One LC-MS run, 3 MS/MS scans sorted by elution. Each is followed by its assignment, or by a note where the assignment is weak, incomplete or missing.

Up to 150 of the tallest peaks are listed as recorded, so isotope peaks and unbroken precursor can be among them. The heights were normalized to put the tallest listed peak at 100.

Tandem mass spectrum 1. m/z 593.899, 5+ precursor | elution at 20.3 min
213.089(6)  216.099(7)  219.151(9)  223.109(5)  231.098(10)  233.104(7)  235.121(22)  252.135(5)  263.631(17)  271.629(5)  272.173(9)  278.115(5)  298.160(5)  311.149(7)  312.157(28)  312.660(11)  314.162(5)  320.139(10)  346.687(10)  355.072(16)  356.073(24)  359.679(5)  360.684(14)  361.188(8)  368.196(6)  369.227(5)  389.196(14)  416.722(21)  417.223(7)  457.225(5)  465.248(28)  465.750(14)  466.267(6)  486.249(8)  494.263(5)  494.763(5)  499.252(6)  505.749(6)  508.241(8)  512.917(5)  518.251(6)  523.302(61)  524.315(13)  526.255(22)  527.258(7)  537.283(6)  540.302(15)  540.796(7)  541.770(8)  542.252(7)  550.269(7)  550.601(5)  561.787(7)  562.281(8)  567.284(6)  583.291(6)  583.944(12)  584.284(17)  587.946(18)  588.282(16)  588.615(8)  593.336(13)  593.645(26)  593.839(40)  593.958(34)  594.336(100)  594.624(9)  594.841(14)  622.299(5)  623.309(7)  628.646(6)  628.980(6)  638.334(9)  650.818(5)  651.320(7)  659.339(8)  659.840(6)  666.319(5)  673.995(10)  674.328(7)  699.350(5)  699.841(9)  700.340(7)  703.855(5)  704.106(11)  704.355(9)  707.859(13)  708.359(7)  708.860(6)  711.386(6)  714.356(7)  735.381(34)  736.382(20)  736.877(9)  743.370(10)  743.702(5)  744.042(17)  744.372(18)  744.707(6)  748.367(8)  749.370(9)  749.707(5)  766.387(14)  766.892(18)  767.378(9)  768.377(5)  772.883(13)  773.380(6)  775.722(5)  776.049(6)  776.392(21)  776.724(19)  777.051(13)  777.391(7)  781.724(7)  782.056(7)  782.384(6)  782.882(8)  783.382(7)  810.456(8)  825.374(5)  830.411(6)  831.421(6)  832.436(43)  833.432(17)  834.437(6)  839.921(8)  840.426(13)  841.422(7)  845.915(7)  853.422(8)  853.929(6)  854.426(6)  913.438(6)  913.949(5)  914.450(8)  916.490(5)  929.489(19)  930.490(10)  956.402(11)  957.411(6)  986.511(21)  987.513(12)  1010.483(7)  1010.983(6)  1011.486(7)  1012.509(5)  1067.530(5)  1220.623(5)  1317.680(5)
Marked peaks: y5+ (523.30) | y8+ (832.44) | y7+ (735.38) | b6++ (312.16) | y9++ (465.25) | b2+ (235.12) | b5+ (526.26) | y8++ (416.72) | y10+ (986.51) | y7+ iso1 (736.38) | y9+ (929.49) | b5++ (263.63) | y8+ iso1 (833.43) | int(PPHG) (389.20) | b7++ (360.68) | y9++ iso1 (465.75) | y10+ iso1 (987.51) | b6++ iso1 (312.66) | y9+ iso1 (930.49) | y22+++ (749.37) | y6+ (638.33) | y2+ (272.17) | int(PPHGP) (486.25) | b5-H2O+ (508.24) | y13++ (659.34) | b7++ iso1 (361.19) | y23+++ (781.72) | b16+++ (550.27) | b5+ iso1 (527.26) | y8++ iso1 (417.22) | y23+++ iso1 (782.06) | b6+ (623.31) | int(PD) (213.09) | y23+++ iso2 (782.38) | y13++ iso1 (659.84) | y7++ (368.20) | y8+ iso2 (834.44) | y12+ (1220.62) | b10++ iso1 (494.76) | b3-H2O+ (314.16) | b21++ (1067.53) | b16+++ iso1 (550.60) | int(GPP) (252.14) | b10++ (494.26) | y14-NH3++ (699.35) | y7-NH3++ (359.68) | y22+++ iso1 (749.71) | y3+ (369.23) | y13+ (1317.68)
Possible peptides: {"HPPHGPPPLGP(+15.99)C(+57.02)PHGPPPHGPPPDGPPPR": "35%", "HPPHGPPP(+15.99)LGPC(+57.02)PHGPPPHGPPPDGPPPR": "20%", "HPPHGPPPLGPC(+57.02)P(+15.99)HGPPPHGPPPDGPPPR": "10%", "HPPHGPP(+15.99)PLGPC(+57.02)PHGPPPHGPPPDGPPPR": "5%"}
These differ only in where the modification sits.

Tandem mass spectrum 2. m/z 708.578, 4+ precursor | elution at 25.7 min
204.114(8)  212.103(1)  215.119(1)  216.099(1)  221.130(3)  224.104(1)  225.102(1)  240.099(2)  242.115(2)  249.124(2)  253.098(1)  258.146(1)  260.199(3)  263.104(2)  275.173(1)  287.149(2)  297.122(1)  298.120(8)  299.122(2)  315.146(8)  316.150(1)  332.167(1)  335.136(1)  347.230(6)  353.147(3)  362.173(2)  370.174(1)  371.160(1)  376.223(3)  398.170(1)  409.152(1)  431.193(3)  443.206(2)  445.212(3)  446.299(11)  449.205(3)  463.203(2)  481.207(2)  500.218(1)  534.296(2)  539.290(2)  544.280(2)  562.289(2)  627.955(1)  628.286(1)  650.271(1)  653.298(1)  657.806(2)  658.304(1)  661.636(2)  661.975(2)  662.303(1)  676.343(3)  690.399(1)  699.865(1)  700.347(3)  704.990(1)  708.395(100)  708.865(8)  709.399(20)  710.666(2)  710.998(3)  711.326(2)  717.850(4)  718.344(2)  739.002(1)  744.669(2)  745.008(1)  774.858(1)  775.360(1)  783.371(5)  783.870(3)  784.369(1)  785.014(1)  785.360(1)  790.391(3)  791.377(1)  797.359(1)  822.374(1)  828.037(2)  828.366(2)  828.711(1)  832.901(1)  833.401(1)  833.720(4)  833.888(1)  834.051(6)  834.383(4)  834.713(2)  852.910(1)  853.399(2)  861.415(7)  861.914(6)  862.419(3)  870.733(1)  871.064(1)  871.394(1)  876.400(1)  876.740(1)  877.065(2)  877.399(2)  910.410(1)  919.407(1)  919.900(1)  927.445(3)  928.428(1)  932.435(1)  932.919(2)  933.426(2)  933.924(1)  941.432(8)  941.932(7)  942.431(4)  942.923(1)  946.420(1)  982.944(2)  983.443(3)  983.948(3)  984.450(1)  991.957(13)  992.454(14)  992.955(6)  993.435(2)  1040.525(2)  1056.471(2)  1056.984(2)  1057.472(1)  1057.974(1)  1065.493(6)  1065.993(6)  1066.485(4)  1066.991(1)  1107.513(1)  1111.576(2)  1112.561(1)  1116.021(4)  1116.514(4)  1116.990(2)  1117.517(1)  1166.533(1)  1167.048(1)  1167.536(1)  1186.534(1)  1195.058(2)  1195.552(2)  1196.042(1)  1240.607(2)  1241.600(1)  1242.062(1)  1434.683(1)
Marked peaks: y16++ iso1 (992.45) | y16++ (991.96) | b2-NH3+ (298.12) | y15++ (941.43) | b2+ (315.15) | y15++ iso1 (941.93) | y14++ (861.42) | y17++ (1065.49) | y16++ iso2 (992.96) | y17++ iso1 (1065.99) | y14++ iso1 (861.91) | y12++ (783.37) | y17++ iso2 (1066.49) | y18++ (1116.02) | y15++ iso2 (942.43) | y11++ (717.85) | y18++ iso1 (1116.51) | int(TF-CO) (221.13) | y3+ (376.22) | y6+ (790.39) | y14++ iso2 (862.42) | y5+ (676.34) | y12++ iso1 (783.87) | y16-NH3++ iso1 (983.95) | y16-NH3++ (983.44) | y7+ (927.45) | y17+++ iso1 (711.00) | y4+ (539.29) | y15-NH3++ iso1 (933.43) | y15-NH3++ (932.92) | y16+++ (661.64) | y20++ iso1 (1195.55) | y9+ (1111.58) | y10+ (1240.61) | b2-NH3+ iso1 (299.12) | y20++ (1195.06) | y17+++ (710.67) | y16+++ iso1 (661.98) | y16-H2O++ (982.94) | y8+ (1040.53) | y17-H2O++ (1056.47) | b3+ (443.21) | y17+++ iso2 (711.33) | int(TF) (249.12) | a2+ (287.15) | y11+ (1434.68) | y16+++ iso2 (662.30) | y2+ (275.17) | y19++ (1166.53) | y2-NH3+ (258.15) | y15+++ iso1 (628.29) | y17++ iso3 (1066.99) | b2+ iso1 (316.15) | b8-H2O+ (932.44) | y18-NH3++ (1107.51) | y16-NH3++ iso2 (984.45) | y15+++ (627.96) | y14-NH3++ (852.91) | y13++ (832.90) | y13++ iso1 (833.40) | y10+ iso1 (1241.60) | y20-NH3++ (1186.53) | y12++ iso2 (784.37) | y12-NH3++ iso1 (775.36) | b4+ (500.22) | y15-NH3++ iso2 (933.92) | y12-NH3++ (774.86) | y7-NH3+ (910.41)
Possible peptides: {"WQQGTTFTC(+57.02)GVMH(+57.02)EALHNHYTQK": "90%"}
Calculated mass: 2830.2704 Da; Bond coverage: 20 of 22; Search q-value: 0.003; Residues the ladder does not order: W1-Q2, Q22-K23

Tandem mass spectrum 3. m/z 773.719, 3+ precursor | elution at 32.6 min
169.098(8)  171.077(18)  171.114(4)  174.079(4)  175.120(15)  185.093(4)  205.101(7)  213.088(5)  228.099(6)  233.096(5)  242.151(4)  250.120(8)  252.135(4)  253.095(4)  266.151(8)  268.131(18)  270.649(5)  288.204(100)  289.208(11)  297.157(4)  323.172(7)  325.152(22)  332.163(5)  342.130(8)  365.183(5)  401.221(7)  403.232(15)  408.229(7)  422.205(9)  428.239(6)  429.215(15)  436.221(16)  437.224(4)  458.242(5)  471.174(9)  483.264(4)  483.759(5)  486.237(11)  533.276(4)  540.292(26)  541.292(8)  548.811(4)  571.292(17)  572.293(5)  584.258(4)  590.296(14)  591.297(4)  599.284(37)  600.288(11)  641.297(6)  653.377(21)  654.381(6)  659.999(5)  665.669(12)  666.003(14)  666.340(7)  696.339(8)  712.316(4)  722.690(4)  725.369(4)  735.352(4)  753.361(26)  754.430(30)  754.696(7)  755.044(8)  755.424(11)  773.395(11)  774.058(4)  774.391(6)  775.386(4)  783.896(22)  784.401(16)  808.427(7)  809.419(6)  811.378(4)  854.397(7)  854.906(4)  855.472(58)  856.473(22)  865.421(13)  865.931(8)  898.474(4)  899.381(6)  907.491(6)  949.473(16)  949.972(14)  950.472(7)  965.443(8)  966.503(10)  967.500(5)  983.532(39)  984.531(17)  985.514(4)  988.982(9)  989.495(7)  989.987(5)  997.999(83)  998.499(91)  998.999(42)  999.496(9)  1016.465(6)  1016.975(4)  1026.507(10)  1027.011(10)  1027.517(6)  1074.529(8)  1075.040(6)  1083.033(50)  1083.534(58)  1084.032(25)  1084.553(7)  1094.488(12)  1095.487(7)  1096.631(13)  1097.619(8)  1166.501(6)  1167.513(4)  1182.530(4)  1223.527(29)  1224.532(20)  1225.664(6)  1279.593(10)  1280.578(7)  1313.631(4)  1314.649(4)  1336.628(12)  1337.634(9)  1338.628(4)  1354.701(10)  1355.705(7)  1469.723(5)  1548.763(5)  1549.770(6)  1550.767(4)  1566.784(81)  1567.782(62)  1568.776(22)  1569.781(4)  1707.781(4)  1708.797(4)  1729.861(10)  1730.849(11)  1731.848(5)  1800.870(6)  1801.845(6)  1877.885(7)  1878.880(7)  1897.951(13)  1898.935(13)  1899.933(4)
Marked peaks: y2+ (288.20) | y17++ iso1 (998.50) | y17++ (998.00) | y13+ (1566.78) | y13+ iso1 (1567.78) | y19++ iso1 (1083.53) | y7+ (855.47) | y19++ (1083.03) | y17++ iso2 (999.00) | y8+ (983.53) | int(P(+15.99)GPPAY) (599.28) | y6+ (754.43) | b12+ (1223.53) | b8+ (753.36) | y4+ (540.29) | y19++ iso2 (1084.03) | y7+ iso1 (856.47) | y13+ iso2 (1568.78) | b4+ (325.15) | y13++ (783.90) | y5+ (653.38) | b12+ iso1 (1224.53) | int(P(+15.99)G) (171.08) | b3+ (268.13) | y8+ iso1 (984.53) | y13++ iso1 (784.40) | y16++ (949.47) | int(P(+15.99)GPPA) (436.22) | y1+ (175.12) | int(PPAY) (429.22) | y3+ (403.23) | y16++ iso1 (949.97) | b7+ (590.30) | y16+ (1897.95) | y14++ (865.42) | b11+ (1094.49) | int(P(+15.99)GPPAY) iso1 (600.29) | y2+ iso1 (289.21) | y14+ (1729.86) | y18++ iso1 (1027.01) | y11+ (1354.70) | y8-NH3+ (966.50) | y18++ (1026.51) | int(PDEE) (471.17) | y17++ iso3 (999.50) | b5+ (422.21) | y19-NH3++ (1074.53) | int(PPA) (266.15) | b10+ (965.44) | int(PDE) (342.13) | b3-H2O+ (250.12) | y4+ iso1 (541.29) | int(PA) (169.10) | b11+ iso1 (1095.49) | int(GPPA) (323.17) | y11+ iso1 (1355.71) | y16++ iso2 (950.47) | y10+ (1225.66) | y15+ (1800.87) | int(PPAYPD) (641.30) | b19++ (1016.47) | y5+ iso1 (654.38) | y19-NH3++ iso1 (1075.04) | y7++ (428.24) | y13-NH3+ (1549.77) | y18++ iso2 (1027.52) | y8-NH3+ iso1 (967.50) | y8-NH3++ (483.76) | y12+ (1469.72) | y4++ (270.65) | int(PD) (213.09) | int(PAY) (332.16) | int(PP(+15.99)GP) (365.18) | y13-H2O+ (1548.76) | a4+ (297.16) | b19++ iso1 (1016.98) | y8-H2O++ (483.26) | y9++ (548.81) | a8+ (725.37) | b7+ iso1 (591.30) | b8-H2O+ (735.35) | int(GPP) (252.14) | int(HD) (253.10) | int(PDEEL) (584.26) | y13+ iso3 (1569.78) | int(LQ) (242.15) | int(PD-CO) (185.09) | y13-NH3+ iso1 (1550.77) | int(PDEELQ) (712.32) | int(P(+15.99)GPPA) iso1 (437.22) | int(PP(+15.99)GPPA) (533.28)
Possible peptides: {"GPP(+15.99)GPPAYPDEELQTTLHDIR": "65%", "GP(+15.99)PGPPAYPDEELQTTLHDIR": "5%"}
These differ only in where the modification sits.

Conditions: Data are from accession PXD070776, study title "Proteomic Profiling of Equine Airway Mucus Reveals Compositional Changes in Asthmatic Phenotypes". The sample derives from Equus caballus. Experimental condition: material: airway mucus from bronchoalveolar lavage fluid; extract: Alcian Blue precipitated mucus pellet, FASP tryptic digest. Cleaved with trypsin. MS instrument: Q Exactive HF | fragmentation: HCD.